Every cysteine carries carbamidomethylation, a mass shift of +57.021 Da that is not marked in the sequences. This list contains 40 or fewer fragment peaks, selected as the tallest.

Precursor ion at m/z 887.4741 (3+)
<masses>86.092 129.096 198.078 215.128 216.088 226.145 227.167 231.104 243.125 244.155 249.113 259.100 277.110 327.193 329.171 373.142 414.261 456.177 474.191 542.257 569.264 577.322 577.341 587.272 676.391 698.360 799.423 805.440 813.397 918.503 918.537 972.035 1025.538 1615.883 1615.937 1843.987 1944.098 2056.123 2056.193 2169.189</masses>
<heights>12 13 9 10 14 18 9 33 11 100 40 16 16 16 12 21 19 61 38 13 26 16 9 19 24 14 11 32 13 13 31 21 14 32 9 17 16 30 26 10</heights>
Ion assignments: 414.261 y4+; 577.341 y5+ +Y; 676.391 y6+ +V; 805.440 y7+ +E; 918.537 y8+ +L; 1615.883 y14+; 1843.987 y16+ +ID; 972.035 y17++ +V; 2056.123 y18+ +L; 2169.189 y19+ +L; 373.142 b3-H2O+; 474.191 b4-H2O+; 587.272 b5-H2O+; 799.423 b7-H2O+
ID: EFNTLLVIDPTKEEILEVYGLPK, probability 90%
Elemental formula: C124H198N26O38
Monoisotopic mass: 2659.4360 Da
Precursor error: -13.4 ppm
Share of listed intensity explained: 36%
Cleavages seen: 10 of 22
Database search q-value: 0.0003
Precursor neutral mass: 2659.400 Da
Residues the ladder does not order: E1-T4, I8-D9, P10-I15, G20-K23

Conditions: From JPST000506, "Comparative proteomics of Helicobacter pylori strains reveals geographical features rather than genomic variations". Sample conditions: organism: Helicobacter pylori. Proteins were proteolysed with trypsin.